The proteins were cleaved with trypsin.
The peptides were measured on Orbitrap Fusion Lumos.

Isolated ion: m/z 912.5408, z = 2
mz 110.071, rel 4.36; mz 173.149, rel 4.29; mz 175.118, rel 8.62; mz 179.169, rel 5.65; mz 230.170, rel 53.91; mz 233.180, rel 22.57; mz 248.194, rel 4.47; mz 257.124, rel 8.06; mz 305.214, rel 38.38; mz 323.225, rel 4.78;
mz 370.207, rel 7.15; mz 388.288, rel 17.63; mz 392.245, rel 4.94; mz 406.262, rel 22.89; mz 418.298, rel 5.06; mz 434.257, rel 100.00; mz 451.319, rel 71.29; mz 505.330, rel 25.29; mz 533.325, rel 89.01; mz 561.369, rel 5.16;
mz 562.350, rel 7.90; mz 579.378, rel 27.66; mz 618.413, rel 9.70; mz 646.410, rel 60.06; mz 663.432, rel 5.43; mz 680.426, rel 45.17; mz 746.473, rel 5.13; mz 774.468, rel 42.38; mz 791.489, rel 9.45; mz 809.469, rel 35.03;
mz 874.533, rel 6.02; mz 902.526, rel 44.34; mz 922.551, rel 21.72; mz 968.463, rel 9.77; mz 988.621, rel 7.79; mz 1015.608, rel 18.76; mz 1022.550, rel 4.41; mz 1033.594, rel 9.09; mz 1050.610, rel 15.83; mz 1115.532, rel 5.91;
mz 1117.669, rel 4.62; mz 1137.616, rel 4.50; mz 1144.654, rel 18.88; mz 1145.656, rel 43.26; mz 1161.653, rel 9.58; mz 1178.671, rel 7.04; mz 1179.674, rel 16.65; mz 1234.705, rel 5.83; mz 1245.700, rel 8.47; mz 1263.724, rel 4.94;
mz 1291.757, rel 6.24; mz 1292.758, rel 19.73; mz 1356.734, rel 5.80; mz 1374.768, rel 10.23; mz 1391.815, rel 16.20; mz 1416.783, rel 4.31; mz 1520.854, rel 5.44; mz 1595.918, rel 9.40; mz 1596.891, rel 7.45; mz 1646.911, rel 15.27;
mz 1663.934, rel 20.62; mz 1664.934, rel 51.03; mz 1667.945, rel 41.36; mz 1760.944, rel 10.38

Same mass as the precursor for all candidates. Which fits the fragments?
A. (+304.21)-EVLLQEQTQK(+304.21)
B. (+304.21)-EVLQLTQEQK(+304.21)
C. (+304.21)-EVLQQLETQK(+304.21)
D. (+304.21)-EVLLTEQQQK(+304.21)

Candidate C. Matched b and y ions by option: 10 for A, 10 for B, 16 for C and 8 for D.

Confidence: 0.99
Peak annotations: 257.124 -> internal-QQ; 305.214 -> tag ion; 370.207 -> internal-LQQ; 406.262 -> a1; 434.257 -> b1; 451.319 -> y1; 505.330 -> a2; 533.325 -> b2; 561.369 -> y2-H2O; 562.350 -> y2-NH3; 579.378 -> y2; 618.413 -> a3; 646.410 -> b3; 680.426 -> y3; 746.473 -> a4; 774.468 -> b4; 809.469 -> y4; 874.533 -> a5; 902.526 -> b5; 922.551 -> y5; 1015.608 -> b6; 1033.594 -> y6-NH3; 1050.610 -> y6; 1144.654 -> b7; 1161.653 -> y7-NH3; 1178.671 -> y7; 1245.700 -> b8; 1291.757 -> y8; 1356.734 -> b9-NH3